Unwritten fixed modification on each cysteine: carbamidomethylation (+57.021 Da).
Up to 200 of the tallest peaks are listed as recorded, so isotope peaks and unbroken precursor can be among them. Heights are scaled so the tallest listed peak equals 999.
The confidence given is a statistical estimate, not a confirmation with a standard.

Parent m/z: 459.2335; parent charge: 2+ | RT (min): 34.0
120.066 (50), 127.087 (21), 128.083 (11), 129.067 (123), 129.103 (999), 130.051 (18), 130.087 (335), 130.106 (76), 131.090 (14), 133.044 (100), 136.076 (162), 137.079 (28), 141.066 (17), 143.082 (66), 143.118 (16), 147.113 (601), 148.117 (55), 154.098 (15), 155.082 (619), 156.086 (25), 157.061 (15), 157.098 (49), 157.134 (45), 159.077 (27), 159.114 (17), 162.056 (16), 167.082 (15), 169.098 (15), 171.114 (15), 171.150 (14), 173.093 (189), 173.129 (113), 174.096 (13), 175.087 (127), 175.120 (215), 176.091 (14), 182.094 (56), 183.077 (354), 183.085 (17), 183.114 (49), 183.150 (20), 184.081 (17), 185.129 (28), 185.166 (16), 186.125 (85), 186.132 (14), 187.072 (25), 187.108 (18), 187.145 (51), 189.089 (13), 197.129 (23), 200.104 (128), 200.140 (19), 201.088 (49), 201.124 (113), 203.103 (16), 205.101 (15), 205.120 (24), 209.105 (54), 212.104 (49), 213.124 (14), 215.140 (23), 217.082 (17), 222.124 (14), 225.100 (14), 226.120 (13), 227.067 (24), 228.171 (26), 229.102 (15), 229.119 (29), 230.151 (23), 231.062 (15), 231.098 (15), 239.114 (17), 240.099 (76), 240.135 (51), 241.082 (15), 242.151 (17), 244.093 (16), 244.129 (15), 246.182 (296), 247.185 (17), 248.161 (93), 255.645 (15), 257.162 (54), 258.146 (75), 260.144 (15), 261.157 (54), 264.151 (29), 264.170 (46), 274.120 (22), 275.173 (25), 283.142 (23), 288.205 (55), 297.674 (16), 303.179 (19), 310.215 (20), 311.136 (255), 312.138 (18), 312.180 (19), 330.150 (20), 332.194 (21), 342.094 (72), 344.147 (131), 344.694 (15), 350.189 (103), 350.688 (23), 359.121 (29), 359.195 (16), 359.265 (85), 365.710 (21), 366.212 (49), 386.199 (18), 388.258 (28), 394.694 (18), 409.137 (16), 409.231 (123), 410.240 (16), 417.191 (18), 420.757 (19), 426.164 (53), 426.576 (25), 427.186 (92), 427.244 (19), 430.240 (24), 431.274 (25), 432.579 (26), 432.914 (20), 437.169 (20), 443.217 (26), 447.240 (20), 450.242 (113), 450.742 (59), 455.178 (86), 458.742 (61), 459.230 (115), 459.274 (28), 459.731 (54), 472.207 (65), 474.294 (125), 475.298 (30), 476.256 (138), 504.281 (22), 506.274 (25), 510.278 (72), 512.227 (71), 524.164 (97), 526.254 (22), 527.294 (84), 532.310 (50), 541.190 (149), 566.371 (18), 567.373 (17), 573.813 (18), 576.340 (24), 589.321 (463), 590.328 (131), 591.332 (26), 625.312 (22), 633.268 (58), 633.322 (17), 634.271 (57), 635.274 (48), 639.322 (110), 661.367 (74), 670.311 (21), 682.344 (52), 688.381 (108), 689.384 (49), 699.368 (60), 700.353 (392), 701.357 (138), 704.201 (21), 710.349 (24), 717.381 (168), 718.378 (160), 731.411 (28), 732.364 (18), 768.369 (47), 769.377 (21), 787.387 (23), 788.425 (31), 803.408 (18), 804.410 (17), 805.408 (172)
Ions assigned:
  129.10 y1-H2O
  130.09 y1-NH3
  130.11 y1-H2O M+1
  131.09 y1-NH3 M+1
  147.11 y1
  148.12 y1 M+1
  173.09 a2
  174.10 a2 M+1
  183.08 b2-H2O
  201.09 b2
  228.17 y2-H2O
  246.18 y2
  247.19 y2 M+1
  311.14 b3-H2O
  312.14 b3-H2O M+1
  344.15 int. DDL
  350.19 y6-H2O 2+
  350.69 y6-H2O 2+ M+1
  359.12 int. QDD
  359.20 y6 2+
  359.27 y3
  386.20 y7-NH3 2+
  426.16 b4-H2O
  443.22 int. DDLV
  472.21 int. QDDL
  474.29 y4
  475.30 y4 M+1
  541.19 b5-H2O
  589.32 y5
  590.33 y5 M+1
  591.33 y5 M+2
  699.37 y6-H2O
  700.35 y6-NH3
  701.36 y6-NH3 M+1
  717.38 y6
  788.43 y7
Possible peptides:
1. EAQDDLVK | firm, 99%
Elemental formula: C38H64N10O16 | Mass error: +2.5 ppm | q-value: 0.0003

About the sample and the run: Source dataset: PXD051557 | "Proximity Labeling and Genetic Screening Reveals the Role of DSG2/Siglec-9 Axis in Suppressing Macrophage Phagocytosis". Material from Homo sapiens was analysed. Sample details: strain: A375 melanoma cell line; material: cells; extract: streptavidin enrichment of biotinylated proteins. The proteins underwent trypsin digestion. Spectra from Q Exactive, fragmentation method HCD.